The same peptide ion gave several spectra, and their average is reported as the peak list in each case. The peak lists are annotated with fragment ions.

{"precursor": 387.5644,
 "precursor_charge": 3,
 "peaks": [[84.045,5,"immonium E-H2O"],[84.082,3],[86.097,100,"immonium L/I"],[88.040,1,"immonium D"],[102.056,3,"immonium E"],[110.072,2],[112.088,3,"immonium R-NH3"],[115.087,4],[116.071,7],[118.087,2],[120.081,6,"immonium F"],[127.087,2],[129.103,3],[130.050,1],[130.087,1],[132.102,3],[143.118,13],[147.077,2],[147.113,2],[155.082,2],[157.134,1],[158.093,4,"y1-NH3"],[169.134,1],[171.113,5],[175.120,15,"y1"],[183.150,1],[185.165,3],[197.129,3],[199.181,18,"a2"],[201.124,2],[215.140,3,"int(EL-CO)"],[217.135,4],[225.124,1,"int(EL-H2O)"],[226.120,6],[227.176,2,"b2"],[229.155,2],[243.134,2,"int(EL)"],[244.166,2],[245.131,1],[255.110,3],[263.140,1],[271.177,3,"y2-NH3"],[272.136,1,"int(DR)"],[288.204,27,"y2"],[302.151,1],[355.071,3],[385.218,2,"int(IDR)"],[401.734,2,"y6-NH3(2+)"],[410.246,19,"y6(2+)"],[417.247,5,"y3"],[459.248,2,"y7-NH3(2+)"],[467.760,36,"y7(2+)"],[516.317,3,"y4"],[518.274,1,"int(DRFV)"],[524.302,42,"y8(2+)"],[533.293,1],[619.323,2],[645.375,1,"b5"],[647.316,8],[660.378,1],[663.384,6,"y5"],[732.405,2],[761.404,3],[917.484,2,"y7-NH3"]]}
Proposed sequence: LIDRFVELR
Probability correct: 99%
Theoretical neutral mass: 1159.6713 Da
Share of listed intensity explained: 75%
Source protein: Putative acid--amine ligase YgiC (ygiC, P0ADT5)
Organism: Escherichia coli

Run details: The sample was taken from Escherichia coli. The fragmentation method was HCD.